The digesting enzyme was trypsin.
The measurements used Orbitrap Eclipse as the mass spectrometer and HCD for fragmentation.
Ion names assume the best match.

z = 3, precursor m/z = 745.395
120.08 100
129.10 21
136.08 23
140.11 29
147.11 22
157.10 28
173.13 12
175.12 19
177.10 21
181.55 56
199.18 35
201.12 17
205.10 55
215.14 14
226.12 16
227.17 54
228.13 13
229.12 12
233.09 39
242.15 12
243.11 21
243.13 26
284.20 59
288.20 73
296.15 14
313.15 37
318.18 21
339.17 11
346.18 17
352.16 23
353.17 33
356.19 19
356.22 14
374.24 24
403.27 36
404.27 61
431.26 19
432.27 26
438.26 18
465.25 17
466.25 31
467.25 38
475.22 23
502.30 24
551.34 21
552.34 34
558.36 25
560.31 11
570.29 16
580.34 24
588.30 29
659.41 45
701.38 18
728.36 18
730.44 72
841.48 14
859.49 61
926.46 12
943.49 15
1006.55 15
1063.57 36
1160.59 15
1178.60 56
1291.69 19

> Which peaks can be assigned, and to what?
y1 +K = 147.11; y3 +NI = 374.24; y4 +K(prop) = 558.36; y5 +T = 659.41; y6 +A = 730.44; y7 +E = 859.49; y8 +F = 1006.55; y9 +G = 1063.57; y10 +D = 1178.60; y11 +L = 1291.69; b2 +TM = 233.09; b3 +L = 346.18; b4 +E = 475.22; b5 +L = 588.30; b6 +L = 701.38; b8 +NQ = 943.49; y1-H2O = 129.10; y7-H2O = 841.48; y10-H2O = 1160.59; b5-H2O = 570.29; b8-NH3 = 926.46; a2 = 205.10; a3 = 318.18; a5 = 560.31; int. LL-CO = 199.18; int. LD-CO = 201.12; int. LE-CO = 215.14; int. LL = 227.17; int. LN = 228.13; int. LD = 229.12; int. QL = 242.15; int. NQ = 243.11; int. LE = 243.13; int. LNQ = 356.19; int. LEL = 356.22; imm(F) = 120.08

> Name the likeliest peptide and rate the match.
{"TMLELLNQLDGFEATK(prop)NIK": "good"}

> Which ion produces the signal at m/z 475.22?
m/z 475.22 is due to b4, that is, the first 4 residues (TMLE), charge 1+.

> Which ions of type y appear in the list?
y1, y3, y4, y5, y6, y7, y8, y9, y10 and y11.

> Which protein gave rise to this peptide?
26S proteasome regulatory subunit 8 (PSMC5, P62195, Homo sapiens), residues 272 to 290.